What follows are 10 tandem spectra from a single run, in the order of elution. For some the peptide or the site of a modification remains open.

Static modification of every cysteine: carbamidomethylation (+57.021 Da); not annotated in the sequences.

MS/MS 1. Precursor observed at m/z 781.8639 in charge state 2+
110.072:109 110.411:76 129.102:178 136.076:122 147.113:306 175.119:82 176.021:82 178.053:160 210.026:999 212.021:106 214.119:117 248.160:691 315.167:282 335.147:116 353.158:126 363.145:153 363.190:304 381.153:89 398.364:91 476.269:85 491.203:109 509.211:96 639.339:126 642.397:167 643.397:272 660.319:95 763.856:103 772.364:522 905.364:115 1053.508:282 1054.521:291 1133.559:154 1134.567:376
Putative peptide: EGGHQGIEDYLDTK as its M+1 isotope, 99%
Molecular formula: C66H100N18O26
Backbone bonds with an ion: 7 of 13
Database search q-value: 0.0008
Fragment ions:
- 147.113: y1
- 248.160: y2
- 363.190: y3
- 476.269: y4
- 639.339: y5
- 1053.508: y9
- 381.153: b4
- 509.211: b5
- 129.102: y1-H2O
- 363.145: b4-H2O
- 491.203: b5-H2O
- 905.364: b9-H2O
- 353.158: a4
- 772.364: p-H2O²⁺
- 110.072: imm. H
- 136.076: imm. Y

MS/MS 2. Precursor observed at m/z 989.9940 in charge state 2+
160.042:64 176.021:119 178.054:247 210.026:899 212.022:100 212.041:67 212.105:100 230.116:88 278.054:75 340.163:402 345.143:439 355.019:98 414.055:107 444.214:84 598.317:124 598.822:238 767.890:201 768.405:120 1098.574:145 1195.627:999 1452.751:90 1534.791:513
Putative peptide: TQDVPNQPPPLTGSNAWR as its M+1 isotope, 90%
Molecular formula: C86H132N26O28
Backbone bonds with an ion: 5 of 17
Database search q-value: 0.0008
Fragment ions:
- 1098.574: y10
- 1195.627: y11
- 598.317: y11²⁺
- 1534.791: y14
- 767.890: y14²⁺
- 230.116: b2
- 345.143: b3
- 444.214: b4
- 212.105: b2-H2O
- 340.163: int PNQ
- 598.822: y11²⁺+i

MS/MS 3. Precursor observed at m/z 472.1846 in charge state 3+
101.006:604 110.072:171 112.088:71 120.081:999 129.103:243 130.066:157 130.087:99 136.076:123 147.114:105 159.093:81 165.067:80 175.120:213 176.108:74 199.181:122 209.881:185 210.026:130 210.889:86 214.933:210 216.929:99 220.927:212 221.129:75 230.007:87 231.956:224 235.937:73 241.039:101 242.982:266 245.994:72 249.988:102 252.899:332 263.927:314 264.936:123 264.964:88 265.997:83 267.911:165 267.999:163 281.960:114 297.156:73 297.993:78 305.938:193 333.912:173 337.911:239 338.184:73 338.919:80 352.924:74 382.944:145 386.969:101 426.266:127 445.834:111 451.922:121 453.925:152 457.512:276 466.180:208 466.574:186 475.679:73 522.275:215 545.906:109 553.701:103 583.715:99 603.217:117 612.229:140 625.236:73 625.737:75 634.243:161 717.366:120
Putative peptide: FTSEWMQEYR plus a calcium ion in place of two protons (+37.947 Da), site not determined, 40%
Fragment ions:
- 175.120: y1
- 338.184: y2
- 475.679: y6²⁺
- 583.715: y8²⁺
- 634.243: y9²⁺
- 625.236: y9-H2O²⁺
- 221.129: a2
- 466.180: p-H2O³⁺
- 112.088: imm. R-NH3
- 120.081: imm. F
- 136.076: imm. Y
- 159.093: imm. W
- 625.737: y9-H2O²⁺+i

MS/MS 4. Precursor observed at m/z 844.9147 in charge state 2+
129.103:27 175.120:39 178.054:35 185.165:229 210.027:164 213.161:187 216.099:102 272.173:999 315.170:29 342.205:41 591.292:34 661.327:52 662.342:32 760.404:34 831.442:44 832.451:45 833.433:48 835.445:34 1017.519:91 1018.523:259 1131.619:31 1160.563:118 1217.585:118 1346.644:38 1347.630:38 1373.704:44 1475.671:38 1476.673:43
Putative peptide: IVEEGPTEEIFGDPR as its M+1 isotope, 99%
Molecular formula: C74H114N18O27
Backbone bonds with an ion: 7 of 14
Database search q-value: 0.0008
Fragment ions:
- 175.120: y1
- 272.173: y2
- 591.292: y5
- 1160.563: y10
- 1217.585: y11
- 1475.671: y13
- 213.161: b2
- 342.205: b3
- 185.165: a2
- 1476.673: y13+i

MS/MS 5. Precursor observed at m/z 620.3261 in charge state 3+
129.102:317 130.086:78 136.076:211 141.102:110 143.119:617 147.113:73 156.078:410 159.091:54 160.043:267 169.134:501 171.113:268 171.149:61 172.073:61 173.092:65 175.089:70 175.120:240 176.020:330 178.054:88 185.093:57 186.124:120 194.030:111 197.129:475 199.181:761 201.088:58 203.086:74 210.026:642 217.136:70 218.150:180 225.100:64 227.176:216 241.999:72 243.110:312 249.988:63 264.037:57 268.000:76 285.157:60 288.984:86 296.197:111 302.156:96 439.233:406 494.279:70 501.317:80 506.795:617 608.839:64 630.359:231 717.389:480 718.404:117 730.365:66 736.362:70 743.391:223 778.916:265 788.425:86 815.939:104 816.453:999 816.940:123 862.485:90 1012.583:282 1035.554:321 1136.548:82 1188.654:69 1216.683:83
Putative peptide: GLMAAEIHPDLGTLPVSH as its M+1 isotope, 90%
Molecular formula: C82H132N22O25S
Backbone bonds with an ion: 7 of 17
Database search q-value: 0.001
Fragment ions:
- 156.078: y1
- 243.110: y2
- 439.233: y4
- 1035.554: y10
- 743.391: y14²⁺
- 778.916: y15²⁺
- 171.113: b2
- 302.156: b3
- 225.100: y2-H2O
- 143.119: a2

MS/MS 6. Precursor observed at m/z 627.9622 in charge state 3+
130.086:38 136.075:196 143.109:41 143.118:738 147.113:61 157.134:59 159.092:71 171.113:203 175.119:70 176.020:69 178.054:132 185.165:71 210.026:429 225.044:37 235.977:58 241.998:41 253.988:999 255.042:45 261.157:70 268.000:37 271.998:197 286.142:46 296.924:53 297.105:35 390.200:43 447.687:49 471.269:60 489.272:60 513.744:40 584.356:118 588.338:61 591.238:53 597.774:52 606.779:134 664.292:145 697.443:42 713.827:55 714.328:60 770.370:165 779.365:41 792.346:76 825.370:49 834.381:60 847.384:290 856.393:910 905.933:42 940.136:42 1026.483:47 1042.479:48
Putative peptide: AVGDLVDADTGEIVVEGGK, carrying a calcium ion in place of two protons (+37.947 Da) at an undetermined site, 90%
Fragment ions:
- 147.113: y1
- 261.157: y3
- 390.200: y4
- 489.272: y5
- 588.338: y6
- 1026.483: y10
- 513.744: y10²⁺
- 606.779: y12²⁺
- 664.292: y13²⁺
- 713.827: y14²⁺
- 770.370: y15²⁺
- 905.933: y18²⁺
- 171.113: b2
- 130.086: y1-NH3
- 597.774: y12-H2O²⁺
- 847.384: y17-H2O²⁺
- 143.118: a2
- 286.142: int GDL
- 714.328: y14²⁺+i

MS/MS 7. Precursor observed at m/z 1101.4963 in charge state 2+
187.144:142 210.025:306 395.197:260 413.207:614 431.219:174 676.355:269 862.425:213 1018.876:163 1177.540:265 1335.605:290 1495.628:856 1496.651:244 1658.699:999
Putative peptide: ESLTLYCSADEAWCQQIK, 90%
Molecular formula: C94H144N24O33S2
Backbone bonds with an ion: 7 of 17
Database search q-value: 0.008
Specificity: one end was not made by the enzyme
Fragment ions:
- 676.355: y5
- 862.425: y6
- 1177.540: y9
- 1335.605: y11
- 1495.628: y12
- 1658.699: y13
- 431.219: b4
- 413.207: b4-H2O

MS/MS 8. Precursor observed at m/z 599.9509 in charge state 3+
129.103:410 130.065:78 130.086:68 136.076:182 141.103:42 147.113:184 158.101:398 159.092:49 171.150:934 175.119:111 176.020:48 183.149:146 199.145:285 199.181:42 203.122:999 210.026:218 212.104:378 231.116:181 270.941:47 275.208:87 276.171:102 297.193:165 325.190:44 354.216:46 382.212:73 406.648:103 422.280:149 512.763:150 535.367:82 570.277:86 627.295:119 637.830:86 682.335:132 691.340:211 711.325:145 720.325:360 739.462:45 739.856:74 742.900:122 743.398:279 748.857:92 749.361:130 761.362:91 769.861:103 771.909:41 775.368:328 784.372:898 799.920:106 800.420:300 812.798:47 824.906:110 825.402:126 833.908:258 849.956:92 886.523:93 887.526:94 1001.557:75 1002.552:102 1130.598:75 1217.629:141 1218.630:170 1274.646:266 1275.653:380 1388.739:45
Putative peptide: MVADLEDAYILLHEK with a calcium ion in place of two protons (+37.947 Da); the site is not settled, 40%
Fragment ions:
- 147.113: y1
- 570.277: y9²⁺
- 691.340: y11²⁺
- 748.857: y12²⁺
- 784.372: y13²⁺
- 833.908: y14²⁺
- 231.116: b2
- 129.103: y1-H2O
- 130.086: y1-NH3
- 682.335: y11-H2O²⁺
- 775.368: y13-H2O²⁺
- 824.906: y14-H2O²⁺
- 203.122: a2
- 136.076: imm. Y
- 749.361: y12²⁺+i
- 825.402: y14-H2O²⁺+i

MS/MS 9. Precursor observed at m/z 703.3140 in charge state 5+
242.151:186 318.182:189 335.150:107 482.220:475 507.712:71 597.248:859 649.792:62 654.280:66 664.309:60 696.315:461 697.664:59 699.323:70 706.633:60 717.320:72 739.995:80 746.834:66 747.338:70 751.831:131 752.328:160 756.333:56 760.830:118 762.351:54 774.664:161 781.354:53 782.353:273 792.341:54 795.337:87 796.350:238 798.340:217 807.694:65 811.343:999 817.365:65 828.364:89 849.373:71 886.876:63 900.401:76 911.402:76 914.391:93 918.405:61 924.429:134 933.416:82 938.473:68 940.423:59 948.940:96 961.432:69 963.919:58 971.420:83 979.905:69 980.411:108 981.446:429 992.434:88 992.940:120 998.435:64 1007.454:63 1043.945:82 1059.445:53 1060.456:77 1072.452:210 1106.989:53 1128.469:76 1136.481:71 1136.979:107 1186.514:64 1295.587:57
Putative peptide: GFLQCGVSTGLAGFSAPNDKGDWQGLDVDFCR with a potassium ion in place of a proton (+37.956 Da) (unlocalised), 40%
Fragment ions:
- 335.150: y2
- 482.220: y3
- 597.248: y4
- 696.315: y5
- 811.343: y6
- 924.429: y7
- 981.446: y8
- 1295.587: y10
- 980.411: y16²⁺
- 1059.445: y18²⁺
- 706.633: y18³⁺
- 774.664: y20³⁺
- 798.340: y21³⁺
- 318.182: b3
- 1007.454: b10
- 933.416: b9-NH3
- 242.151: int LQ

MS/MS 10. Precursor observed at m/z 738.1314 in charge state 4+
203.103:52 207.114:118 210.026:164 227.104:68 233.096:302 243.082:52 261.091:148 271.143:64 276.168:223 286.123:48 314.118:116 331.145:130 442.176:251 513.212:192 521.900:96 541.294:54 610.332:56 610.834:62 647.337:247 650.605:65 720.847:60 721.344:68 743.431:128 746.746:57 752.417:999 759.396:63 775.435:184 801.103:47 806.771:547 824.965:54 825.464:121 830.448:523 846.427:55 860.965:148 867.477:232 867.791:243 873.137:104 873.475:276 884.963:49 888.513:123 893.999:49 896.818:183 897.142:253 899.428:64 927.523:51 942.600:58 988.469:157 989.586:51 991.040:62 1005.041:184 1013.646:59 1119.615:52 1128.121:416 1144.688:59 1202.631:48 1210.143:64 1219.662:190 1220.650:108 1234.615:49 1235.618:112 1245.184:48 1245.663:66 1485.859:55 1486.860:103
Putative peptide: EMAQAYPELGRGEALITETLKLEETR as its M+1 isotope, 90%
Molecular formula: C127H210N34O44S
Backbone bonds with an ion: 10 of 25
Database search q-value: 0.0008
Fragment ions:
- 276.168: y2
- 647.337: y5
- 775.435: y6
- 888.513: y7
- 1219.662: y10
- 610.332: y10²⁺
- 1128.121: y20²⁺
- 752.417: y20³⁺
- 806.771: y21³⁺
- 1245.184: y22²⁺
- 830.448: y22³⁺
- 873.137: y23³⁺
- 896.818: y24³⁺
- 261.091: b2
- 1202.631: y10-NH3
- 1119.615: y20-NH3²⁺
- 243.082: b2-H2O
- 314.118: b3-H2O
- 442.176: b4-H2O
- 513.212: b5-H2O
- 233.096: a2
- 227.104: int PE
- 271.143: int AQA
- 331.145: int MAQ
- 610.834: y10²⁺+i
- 873.475: y23³⁺+i

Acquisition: The proteins had been digested by trypsin. Acquired on Q Exactive.